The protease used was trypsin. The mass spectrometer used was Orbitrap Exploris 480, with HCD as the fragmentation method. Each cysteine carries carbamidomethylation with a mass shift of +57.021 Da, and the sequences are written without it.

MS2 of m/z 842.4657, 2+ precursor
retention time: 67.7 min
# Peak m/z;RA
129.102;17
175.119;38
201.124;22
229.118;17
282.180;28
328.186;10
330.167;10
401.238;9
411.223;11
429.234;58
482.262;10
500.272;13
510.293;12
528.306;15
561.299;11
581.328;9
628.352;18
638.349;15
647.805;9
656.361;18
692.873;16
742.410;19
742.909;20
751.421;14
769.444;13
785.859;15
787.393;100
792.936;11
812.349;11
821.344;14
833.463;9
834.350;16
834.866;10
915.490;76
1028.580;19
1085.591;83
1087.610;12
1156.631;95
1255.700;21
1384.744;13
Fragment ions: y1 +R = 175.119, y5 = 561.299, y7 +PE = 787.393, y8 +K = 915.490, y9 +I = 1028.580, y10 +G = 1085.591, y11 +A = 1156.631, y12 +V = 1255.700, y12^2 = 628.352, y13 +E = 1384.744, y13^2 = 692.873, y14^2 +V = 742.410, y15^2 +T = 792.936, b2 +VT = 201.124, b4 +VE = 429.234, b5 +V = 528.306, b7 +AG = 656.361, b8 +I = 769.444, b3-H2O = 282.180, b4-H2O = 411.223, b5-H2O = 510.293, b6-H2O = 581.328, b7-H2O = 638.349, a4 = 401.238, p-H2O^2 = 833.463, internal-VE = 229.118, internal-VEV = 328.186, internal-TVE = 330.167, y14^2 iso1 = 742.909
Candidate sequences:
1. VTVEVAGIKPETGVER, 99%
Modifications: none | Calculated mass: 1682.9203 Da | Matched intensity: 85% | Stretches of unproven order: P10-E11, T12-E15